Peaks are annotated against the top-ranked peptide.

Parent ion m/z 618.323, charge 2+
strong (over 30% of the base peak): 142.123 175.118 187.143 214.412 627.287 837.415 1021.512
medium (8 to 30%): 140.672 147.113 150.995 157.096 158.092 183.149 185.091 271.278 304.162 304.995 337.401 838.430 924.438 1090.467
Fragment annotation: y(1) = 175.118, y(5) = 627.287, y(9) = 1021.512, y(7) = 837.415, a(2) = 187.143, int(PS) = 185.091, y(8) = 924.438, int(PS-CO) = 157.096, y(2) = 304.162, y(1)-NH3 = 158.092
Call: LTPSPLGHEER (confidence 99%)
PTMs: none
Chemical formula: C53H86N16O18
Calculated mass: 1234.6306 Da
From protein: Mycocerosate synthase (mas, A0ABD4Q2W2)
Residues: 1399-1409
Taxon: Mycobacterium tuberculosis
Neutral mass: 1234.631 Da
Stretches of unproven order: L1-T2, P5-L6, G7-E9

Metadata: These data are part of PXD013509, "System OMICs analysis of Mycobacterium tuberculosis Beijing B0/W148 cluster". The sample was prepared from Mycobacterium tuberculosis. Recorded for this sample: material: cells; medium: Middlebrook 7H9 with OADC; extract: whole-cell lysate, in-gel trypsin digest. The protease here was trypsin. Measured on Q Exactive.